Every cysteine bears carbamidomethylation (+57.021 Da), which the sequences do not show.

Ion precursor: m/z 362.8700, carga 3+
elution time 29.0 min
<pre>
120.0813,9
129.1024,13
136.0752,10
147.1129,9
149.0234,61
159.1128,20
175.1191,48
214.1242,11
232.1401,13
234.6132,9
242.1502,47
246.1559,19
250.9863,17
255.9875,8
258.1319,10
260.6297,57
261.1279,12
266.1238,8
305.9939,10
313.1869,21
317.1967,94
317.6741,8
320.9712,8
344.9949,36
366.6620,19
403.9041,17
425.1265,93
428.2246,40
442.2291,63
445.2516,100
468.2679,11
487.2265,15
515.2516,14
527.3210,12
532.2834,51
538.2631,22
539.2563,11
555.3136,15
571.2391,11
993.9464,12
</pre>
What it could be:
1. LQAEISQAAR (prob. 0.90)
Mods: none
Calculated mass: 1085.5829 Da
Mass error: +4.8 ppm
Intensity explained: 50%
Bond coverage: 8 of 9
Protein match: U4/U6 small nuclear ribonucleoprotein Prp3 (PRPF3, O43395)
Protein positions: 351-360
Measured neutral mass: 1085.588 Da
Residues whose order the peaks leave open: L1-Q2
Assignments:
175.1191  y1
242.1502  b2
246.1559  y2
258.1319  y5-17(2+)
313.1869  b3
317.1967  y3
428.2246  y4-17
442.2291  b4
445.2516  y4
515.2516  y5-17
527.3210  a5
532.2834  y5
555.3136  b5

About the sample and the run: Biological source: Homo sapiens. Digestion was done with trypsin. Dissociation method: HCD.